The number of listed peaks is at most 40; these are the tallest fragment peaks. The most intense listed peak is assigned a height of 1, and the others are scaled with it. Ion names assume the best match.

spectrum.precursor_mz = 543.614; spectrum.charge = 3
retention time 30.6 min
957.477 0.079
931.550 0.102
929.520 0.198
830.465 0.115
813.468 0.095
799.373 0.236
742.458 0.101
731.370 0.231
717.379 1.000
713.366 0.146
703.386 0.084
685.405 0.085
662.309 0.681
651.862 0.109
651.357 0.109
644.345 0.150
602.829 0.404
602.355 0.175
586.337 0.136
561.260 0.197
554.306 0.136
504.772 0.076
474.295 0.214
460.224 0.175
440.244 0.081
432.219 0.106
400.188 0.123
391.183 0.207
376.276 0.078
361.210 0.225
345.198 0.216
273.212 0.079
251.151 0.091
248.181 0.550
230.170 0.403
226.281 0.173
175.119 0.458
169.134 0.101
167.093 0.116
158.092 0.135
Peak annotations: 175.119 is y1; 432.219 is y3; 561.260 is y4; 662.309 is y5; 799.373 is y6; 400.188 is y6(2+); 361.210 is b1; 474.295 is b2; 602.355 is b3; 717.379 is b4; 830.465 is b5; 158.092 is y1-NH3; 391.183 is y6-H2O(2+); 251.151 is internal-LH; 230.170 is cleaved tag
Interpretation: [+229.1629]-MLQDLHTEQER
How sure: 99%
Modifications: a TMT 6/10/11-plex tag on the N-terminus | Elemental formula: C65[13C]4H114N19[15N]O23S | Intensity explained: 53% | Backbone bonds with an ion: 9 of 10 | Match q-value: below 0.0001 | Source protein: Protein Shroom1 (SHROOM1, Q2M3G4) | Measured neutral mass: 1627.820 Da | Residues whose order the peaks leave open: Q9-E10

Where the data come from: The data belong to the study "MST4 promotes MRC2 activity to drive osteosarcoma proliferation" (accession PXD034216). Biological source: Homo sapiens. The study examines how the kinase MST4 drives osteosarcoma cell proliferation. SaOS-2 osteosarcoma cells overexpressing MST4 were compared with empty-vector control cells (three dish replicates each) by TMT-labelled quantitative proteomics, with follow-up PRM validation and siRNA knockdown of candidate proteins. Sample conditions: strain: SaOS-2; material: osteosarcoma cells; tmt mix: MST4 overexpression and empty vector control, three replicates each. Peptides were produced with trypsin as the protease. Spectra were acquired by HCD fragmentation; the instrument was Orbitrap Fusion.